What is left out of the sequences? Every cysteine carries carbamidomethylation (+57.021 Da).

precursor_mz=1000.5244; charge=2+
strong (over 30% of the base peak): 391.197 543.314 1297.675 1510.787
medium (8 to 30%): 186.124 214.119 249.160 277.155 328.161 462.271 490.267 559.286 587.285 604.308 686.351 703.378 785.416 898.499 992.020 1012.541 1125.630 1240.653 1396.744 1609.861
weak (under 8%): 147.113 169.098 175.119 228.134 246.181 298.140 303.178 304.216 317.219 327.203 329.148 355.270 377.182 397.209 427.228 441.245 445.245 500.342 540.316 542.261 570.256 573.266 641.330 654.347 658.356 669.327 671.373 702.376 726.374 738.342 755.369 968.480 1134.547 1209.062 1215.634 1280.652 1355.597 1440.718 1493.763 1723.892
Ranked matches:
1) YLNVNVGDLNINQPEAVK, 99%
PTMs: none; Molecular formula: C88H142N24O29; Calculated monoisotopic mass: 1999.0375 Da; Bonds covered: 15 of 17; Measured neutral mass: 1999.034 Da; Order not fixed by the main ion series: Y1-L2, P14-E15
Annotated peaks: 1297.675: y(12) | 543.314: y(5) | 391.197: b(3) | 1510.787: y(14) | 1396.744: y(13) | 277.155: b(2) | 785.416: y(7) | 249.160: a(2) | 1012.541: y(9) | 214.119: int. NV | 1125.630: y(10) | 703.378: b(6) | 992.020: parent-NH3^2 | 490.267: b(4) | 186.124: int. NV-CO | 462.271: a(4) | 898.499: y(8) | 587.285: b(5)-NH3 | 1240.653: y(11) | 328.161: int. NVN | 604.308: b(5) | 686.351: b(6)-NH3 | 1609.861: y(15) | 1493.763: y(14)-NH3 | 671.373: y(6) | 1280.652: y(12)-NH3 | 228.134: int. LN | 427.228: int. NVNV | 147.113: y(1) | 654.347: y(6)-NH3 | 327.203: int. LNV | 317.219: y(3) | 298.140: int. PEA | 1723.892: y(16) | 397.209: int. PEAV | 246.181: y(2) | 1215.634: b(11) | 441.245: int. LNVN | 1440.718: b(13)-NH3

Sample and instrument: Sampled organism(s): Synechocystis sp. PCC 6803 substr. GT-I. Sample details: strain: PCC 6803 substrain GT-I; material: cells; medium: BG-11; setting: turbidostat photobioreactor, artificial day-night light regime, 7% CO2. Protease: trypsin. Fragment spectra were generated by HCD and measured on Q Exactive HF.